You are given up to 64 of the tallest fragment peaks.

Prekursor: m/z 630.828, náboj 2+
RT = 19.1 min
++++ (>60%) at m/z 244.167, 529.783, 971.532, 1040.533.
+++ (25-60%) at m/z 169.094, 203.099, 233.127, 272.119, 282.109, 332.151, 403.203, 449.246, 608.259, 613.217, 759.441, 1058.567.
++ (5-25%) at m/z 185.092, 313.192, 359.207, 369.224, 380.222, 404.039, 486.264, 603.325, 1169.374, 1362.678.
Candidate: TTSPDPYAALPK 0.90
Matched intensity: 56% | Bonds covered: 4 of 11 | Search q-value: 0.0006 | Observed mass: 1259.641 Da | Order not shown by the fragments: P4-D5, P6-L10, P11-K12
Fragment matches: 244.167 = y2; 759.441 = y7; 380.222 = y7++; 971.532 = y9; 486.264 = y9++; 1058.567 = y10; 529.783 = y10++; 203.099 = b2; 1040.533 = y10-H2O; 185.092 = b2-H2O; 272.119 = b3-H2O

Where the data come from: Recorded for this sample: organism: Mycobacterium bovis BCG; medium: Sauton medium; extract: SDS-PAGE gel band, in-gel trypsin digest. Digested with trypsin. The mass spectrometer used for acquisition was TripleTOF 5600.